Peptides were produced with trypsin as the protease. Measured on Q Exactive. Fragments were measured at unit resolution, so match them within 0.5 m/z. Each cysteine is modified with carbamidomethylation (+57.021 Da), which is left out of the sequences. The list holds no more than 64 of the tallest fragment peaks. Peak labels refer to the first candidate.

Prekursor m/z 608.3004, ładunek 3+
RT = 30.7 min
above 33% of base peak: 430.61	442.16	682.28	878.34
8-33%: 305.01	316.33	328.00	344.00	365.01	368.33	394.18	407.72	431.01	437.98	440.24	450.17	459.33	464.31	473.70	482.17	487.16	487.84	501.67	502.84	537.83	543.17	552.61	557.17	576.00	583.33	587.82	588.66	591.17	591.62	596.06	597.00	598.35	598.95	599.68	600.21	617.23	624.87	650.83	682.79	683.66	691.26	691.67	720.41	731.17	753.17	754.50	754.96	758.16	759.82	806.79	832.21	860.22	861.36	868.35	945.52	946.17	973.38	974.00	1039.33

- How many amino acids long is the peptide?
  Peptide length = 16 residues.

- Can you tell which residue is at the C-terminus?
  That is lysine (K).

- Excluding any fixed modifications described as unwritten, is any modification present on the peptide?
  No, none.

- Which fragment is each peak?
  y4 = 442.16; y5 = 557.17; y6 = 720.41; y8 = 878.34; b5 = 600.21; b6 = 731.17; b7 = 832.21; b8 = 945.52; b9(2+) = 501.67; b12(2+) = 691.26; y8-H2O(2+) = 430.61; y10-H2O(2+) = 537.83; b12-H2O(2+) = 682.28

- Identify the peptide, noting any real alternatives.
  GMKPWMTIGTYDPPTK
Assignment confidence: 99%

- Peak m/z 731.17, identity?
  That's b6 at m/z 731.17, in other words the first 6 residues (GMKPWM), charge 1+.

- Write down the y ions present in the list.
  y4, y5, y6 and y8.

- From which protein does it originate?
  PRIT domain-containing protein (A0AAU7BBB6), residues 930 to 945.